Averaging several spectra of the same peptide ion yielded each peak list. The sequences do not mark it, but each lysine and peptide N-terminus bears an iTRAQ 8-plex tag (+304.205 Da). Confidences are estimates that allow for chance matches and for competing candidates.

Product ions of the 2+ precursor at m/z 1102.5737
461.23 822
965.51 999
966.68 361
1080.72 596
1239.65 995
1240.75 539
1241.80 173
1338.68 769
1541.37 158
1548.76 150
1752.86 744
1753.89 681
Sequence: FWEVVNLEHGIDQTGR
Probability: 0.90
Modified residues: only the fixed ones
Formula: C92[13C]7H150N27[15N]O29
Share of listed intensity explained: 87%
Protein match: Tubulin beta-7 chain (TUBB7, P29515)
Protein positions: 20-35
Species: Arabidopsis thaliana
Ions assigned:
| m/z | ion |
|---|---|
| 461.23 | y4 |
| 1239.65 | y11 |
| 1338.68 | y12 |
| 1752.86 | y15 |
| 965.51 | b5 |
| 1548.76 | y14-H2O |
| 966.68 | b5 iso1 |
| 1240.75 | y11 iso1 |
| 1753.89 | y15 iso1 |

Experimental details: The biological material was derived from Arabidopsis thaliana. Frag. method: CID. Fragments were measured at unit resolution, so match them within 0.5 m/z.